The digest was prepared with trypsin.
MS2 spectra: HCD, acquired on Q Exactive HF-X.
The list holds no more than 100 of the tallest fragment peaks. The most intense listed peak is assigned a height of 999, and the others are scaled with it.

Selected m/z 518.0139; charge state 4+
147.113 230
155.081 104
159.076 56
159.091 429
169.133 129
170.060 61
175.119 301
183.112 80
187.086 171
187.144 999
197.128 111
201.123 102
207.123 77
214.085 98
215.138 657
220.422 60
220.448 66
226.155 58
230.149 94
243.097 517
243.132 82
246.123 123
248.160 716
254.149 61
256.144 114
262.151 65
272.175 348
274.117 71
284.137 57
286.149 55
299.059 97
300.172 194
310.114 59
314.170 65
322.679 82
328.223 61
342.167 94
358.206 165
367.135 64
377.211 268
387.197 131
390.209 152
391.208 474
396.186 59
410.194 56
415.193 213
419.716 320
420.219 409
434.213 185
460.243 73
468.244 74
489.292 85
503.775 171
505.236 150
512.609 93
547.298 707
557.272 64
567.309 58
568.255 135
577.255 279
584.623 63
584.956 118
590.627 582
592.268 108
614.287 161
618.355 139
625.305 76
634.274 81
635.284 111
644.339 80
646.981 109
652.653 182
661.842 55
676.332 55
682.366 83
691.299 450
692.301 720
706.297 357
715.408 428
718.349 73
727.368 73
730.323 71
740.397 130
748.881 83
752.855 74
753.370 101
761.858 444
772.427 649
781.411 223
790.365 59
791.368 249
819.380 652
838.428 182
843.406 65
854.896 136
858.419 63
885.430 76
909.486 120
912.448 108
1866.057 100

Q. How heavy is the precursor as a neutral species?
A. Mass (neutral) 2068.026 Da, computed as (m/z − 1.00728) × 4.

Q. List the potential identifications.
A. LWSWGRNEKGQLGHGDTK, probability 99%

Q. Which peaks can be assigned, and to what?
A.
- y(1), 147.113
- Imm-W, 159.091
- y(2)-H2O, 230.149
- y(7) 3+, 243.132
- y(2), 248.160
- a(2), 272.175
- b(2), 300.172
- b(3), 387.197
- y(5), 557.272
- y(16) 3+, 590.627
- y(6), 614.287
- y(17) 3+, 652.653
- y(7), 727.368
- y(14) 2+, 748.881
- y(16) 2+, 885.430
- y(9), 912.448
Likely interfering peptide: RYNIPHGPVVGSTR (3+, m/z 518.28): y(1) 175.119, y(4) 420.219, b(3) 434.213, b(4) 547.298, y(6) 618.355, y(7) 715.408, y(8) 772.427, b(6) 781.411, b(7) 838.428, y(9) 909.486